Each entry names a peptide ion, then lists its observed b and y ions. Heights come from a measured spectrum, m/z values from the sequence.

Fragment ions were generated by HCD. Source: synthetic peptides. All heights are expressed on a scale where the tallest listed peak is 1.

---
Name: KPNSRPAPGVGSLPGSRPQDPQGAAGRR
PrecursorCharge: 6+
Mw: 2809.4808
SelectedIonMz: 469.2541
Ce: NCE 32
peak_mz: [1061.585, 905.495, 795.427, 775.401, 751.421, 726.874, 698.364, 631.354, 587.337, 583.975, 576.797, 574.812, 554.964, 531.296, 528.271, 517.270, 502.785, 484.919, 465.911, 464.241, 459.279, 453.251, 424.741, 406.728, 383.544, 376.214, 358.202, 294.172, 271.488, 265.662, 251.145, 226.155, 195.115, 175.119, 130.085]
rel: [0.006, 0.011, 0.008, 0.009, 0.015, 0.008, 0.018, 0.056, 0.031, 0.008, 0.032, 0.462, 0.013, 0.206, 0.008, 0.996, 0.093, 0.247, 0.030, 0.018, 0.014, 0.150, 0.010, 1.000, 0.013, 0.008, 0.015, 0.016, 0.006, 0.004, 0.010, 0.016, 0.004, 0.072, 0.020]
assignment: ["b11", "b9", "y24+++", "y15++", "b7", "y14++", "y13++", "b13++", "y6", "y17+++", "y11++", "b12++", "y16+++", "b11++", "y10++", "y15+++", "b10++", "y14+++", "y13+++", "y9++", "y4", "b9++", "b8++", "y8++", "b12+++", "b7++", "y7++", "y6++", "y8+++", "y5++", "b7+++", "b2", "b5+++", "y1", "y3+++"]

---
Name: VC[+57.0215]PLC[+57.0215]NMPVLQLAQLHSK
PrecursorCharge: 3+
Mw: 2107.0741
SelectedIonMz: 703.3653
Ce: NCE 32
peak_mz: [1638.845, 1478.815, 1364.772, 1233.731, 1136.679, 1071.478, 1037.610, 972.410, 924.995, 924.526, 876.468, 875.357, 819.926, 796.468, 744.317, 739.911, 683.383, 682.890, 630.274, 617.369, 612.346, 519.309, 484.288, 470.243, 462.767, 398.737, 371.204, 357.159, 260.106, 234.145, 147.113]
rel: [0.043, 0.054, 0.106, 1.000, 0.088, 0.039, 0.383, 0.058, 0.699, 0.362, 0.051, 0.132, 0.227, 0.495, 0.088, 0.046, 0.606, 0.047, 0.039, 0.222, 0.178, 0.056, 0.213, 0.059, 0.036, 0.034, 0.195, 0.082, 0.810, 0.161, 0.160]
assignment: ["y14", "y13", "y12", "y11", "y10", "b9", "y9", "b8", "y16++", "y8", "y15++", "b7", "y14++", "y7", "b6", "y13++", "y6", "y12++", "b5", "y11++", "y5", "y9++", "y4", "b4", "y8++", "y7++", "y3", "b3", "b2", "y2", "y1"]

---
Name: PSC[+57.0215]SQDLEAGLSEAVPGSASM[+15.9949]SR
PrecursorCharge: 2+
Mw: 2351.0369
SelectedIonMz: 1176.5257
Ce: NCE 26
peak_mz: [1564.727, 1544.690, 1445.621, 1435.685, 1364.647, 1194.542, 1158.510, 988.404, 978.467, 917.367, 907.430, 808.362, 788.324, 675.240, 560.213]
rel: [0.046, 0.315, 0.076, 0.058, 0.145, 0.130, 0.143, 0.052, 0.041, 0.119, 0.074, 1.000, 0.045, 0.042, 0.039]
assignment: ["y16", "b15", "b14", "y15", "y14", "y12", "b11", "b9", "y10", "b8", "y9", "y8", "b7", "b6", "b5"]